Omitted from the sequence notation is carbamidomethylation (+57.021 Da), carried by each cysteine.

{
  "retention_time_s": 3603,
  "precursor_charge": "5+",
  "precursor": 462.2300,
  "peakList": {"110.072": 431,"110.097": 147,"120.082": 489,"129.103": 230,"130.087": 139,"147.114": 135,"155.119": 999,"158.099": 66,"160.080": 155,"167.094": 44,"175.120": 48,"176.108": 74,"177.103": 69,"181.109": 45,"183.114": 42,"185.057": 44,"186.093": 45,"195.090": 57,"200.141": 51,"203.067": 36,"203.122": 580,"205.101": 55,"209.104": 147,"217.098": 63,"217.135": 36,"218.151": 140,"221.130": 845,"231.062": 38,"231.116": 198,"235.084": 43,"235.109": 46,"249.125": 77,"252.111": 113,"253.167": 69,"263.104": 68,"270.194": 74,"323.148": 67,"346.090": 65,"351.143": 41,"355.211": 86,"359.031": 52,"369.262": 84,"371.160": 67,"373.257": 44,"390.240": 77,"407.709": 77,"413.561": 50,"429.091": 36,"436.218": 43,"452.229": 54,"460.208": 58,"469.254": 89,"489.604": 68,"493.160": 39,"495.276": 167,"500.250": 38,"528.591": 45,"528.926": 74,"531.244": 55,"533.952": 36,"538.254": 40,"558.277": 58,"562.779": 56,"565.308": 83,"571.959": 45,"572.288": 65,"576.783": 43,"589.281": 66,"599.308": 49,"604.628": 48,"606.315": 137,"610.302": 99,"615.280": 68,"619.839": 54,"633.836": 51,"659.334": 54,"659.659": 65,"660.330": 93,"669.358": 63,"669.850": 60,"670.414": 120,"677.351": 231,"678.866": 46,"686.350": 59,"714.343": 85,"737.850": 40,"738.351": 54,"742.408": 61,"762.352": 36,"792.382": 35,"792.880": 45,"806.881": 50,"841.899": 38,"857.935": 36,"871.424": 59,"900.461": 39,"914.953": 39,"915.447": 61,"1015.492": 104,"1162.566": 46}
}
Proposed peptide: VMTFDDDIRVPFGHAHNHAK [99%]
Calculated mass: 2306.1015 Da; Explained intensity: 45%; Bonds covered: 13 of 19; Source protein: Armadillo repeat-containing protein 6 (ARMC6, Q6NXE6); Protein positions: 248-267; Taxon: Homo sapiens
Peak identities:
H immonium	110.072
F immonium	120.082
y1-H2O	129.103
y1-NH3	130.087
y1	147.114
y2-H2O	200.141
a2	203.122
y2	218.151
b2	231.116
internal AHN	323.148
internal DDD	346.090
y3	355.211
internal IRV	369.262
y7²⁺	407.709
y8²⁺	436.218
y4-NH3	452.229
internal HAHN	460.208
y4	469.254
internal FDDD	493.160
y13³⁺	495.276
internal DDIR	500.250
b9-H2O²⁺	538.254
y10²⁺	558.277
y15³⁺	571.959
y15³⁺ M+1	572.288
y5-NH3	589.281
y11-NH3²⁺	599.308
y5	606.315
y16³⁺	610.302
y6-NH3	660.330
y6	677.351
b13-H2O²⁺	738.351
y13²⁺	742.408
b14-H2O²⁺	806.881
y8	871.424
y16²⁺	914.953
y16²⁺ M+1	915.447

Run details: Source organism: Homo sapiens. Protease used: trypsin. Precursor fragmentation: HCD.